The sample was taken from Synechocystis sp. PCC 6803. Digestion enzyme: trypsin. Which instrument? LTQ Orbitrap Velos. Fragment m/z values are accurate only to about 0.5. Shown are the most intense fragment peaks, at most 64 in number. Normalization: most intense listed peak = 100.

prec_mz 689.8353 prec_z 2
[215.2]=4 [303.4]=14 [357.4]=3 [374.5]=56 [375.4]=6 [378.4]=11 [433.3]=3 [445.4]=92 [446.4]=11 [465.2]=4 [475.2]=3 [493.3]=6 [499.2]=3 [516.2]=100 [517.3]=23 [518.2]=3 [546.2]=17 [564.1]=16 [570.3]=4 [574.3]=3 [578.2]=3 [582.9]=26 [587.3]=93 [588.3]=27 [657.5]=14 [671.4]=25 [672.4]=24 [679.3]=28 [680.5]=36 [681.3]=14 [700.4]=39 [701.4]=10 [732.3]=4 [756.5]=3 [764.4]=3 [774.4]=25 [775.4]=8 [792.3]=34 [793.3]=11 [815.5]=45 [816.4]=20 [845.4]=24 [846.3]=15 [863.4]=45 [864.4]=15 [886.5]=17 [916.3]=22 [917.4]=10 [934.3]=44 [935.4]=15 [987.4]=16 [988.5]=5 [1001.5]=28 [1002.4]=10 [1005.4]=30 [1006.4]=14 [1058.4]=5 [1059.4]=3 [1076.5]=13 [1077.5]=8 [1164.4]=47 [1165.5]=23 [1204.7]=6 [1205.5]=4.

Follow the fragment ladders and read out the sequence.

The precursor m/z of 689.8353 at charge 2+ translates to a neutral mass of 1377.656 Da.

y ions read from the C-terminal end; the starting point is water plus a proton (19.018):
y ion 445.4: +426.4 = a gap of unknown composition
y ion 516.2: +70.8 = A
y ion 587.3: +71.1 = A
y ion 700.4: +113.1 = L/I
y ion 815.5: +115.1 = D
y ion 886.5: +71.0 = A
y ion 1001.5: +115.0 = D
y ion 1164.4: +162.9 = maybe Y
Mass difference, last y ion to MH+: 214.3 = a gap that fits D + V, or L/I + T (order open)

b ladder as read from the N-terminus, with a proton (1.007) as the base:
b2 215.2: +214.2 = a gap that fits D + V, or L/I + T (order open)
b4 493.3: +278.1 = a gap that fits D + Y, or F + M, or M + M(+15.99) (order open)
b5 564.1: +70.8 = A
b6 679.3: +115.2 = D
b7 792.3: +113.0 = L/I
b8 863.4: +71.1 = A
b9 934.3: +70.9 = A
b10 1005.4: +71.1 = A
b11 1076.5: +71.1 = A
b12 1204.7: +128.2 = K/Q
Interval from the last b ion to the full peptide (MH+ less H2O): 156.0 = R

Combined: <214.2><162.9>DADLAAAA(K/Q)R. These steps give only the mass of each gap. Each L may be isoleucine.

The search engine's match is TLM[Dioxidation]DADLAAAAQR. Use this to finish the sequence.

The gap of 214.2 is TL, calculated 214.132.
The gap of 162.9 is M[Dioxidation], calculated 163.030.
Whole peptide: calculated 1377.656 Da, measured 1377.656.

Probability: 90%
Ion assignments:
- 215.2: b2
- 445.4: y4
- 446.4: y4+i
- 465.2: a4
- 475.2: b4-18
- 493.3: b4
- 499.2: y5-17
- 516.2: y5
- 517.3: y5+i
- 546.2: b5-18
- 564.1: b5
- 570.3: y6-17
- 582.9: y11^2
- 587.3: y6
- 588.3: y6+i
- 679.3: b6
- 680.5: precursor-18^2
- 700.4: y7
- 701.4: y7+i
- 764.4: a7
- 774.4: b7-18
- 792.3: b7
- 793.3: b7+i
- 815.5: y8
- 816.4: y8+i
- 845.4: b8-18
- 846.3: b8-18+i
- 863.4: b8
- 864.4: b8+i
- 886.5: y9
- 916.3: b9-18
- 917.4: b9-18+i
- 934.3: b9
- 935.4: b9+i
- 987.4: b10-18
- 988.5: b10-18+i
- 1001.5: y10
- 1002.4: y10+i
- 1005.4: b10
- 1006.4: b10+i
- 1058.4: b11-18
- 1059.4: b11-18+i
- 1076.5: b11
- 1077.5: b11+i
- 1164.4: y11
- 1165.5: y11+i
- 1204.7: b12
- 1205.5: b12+i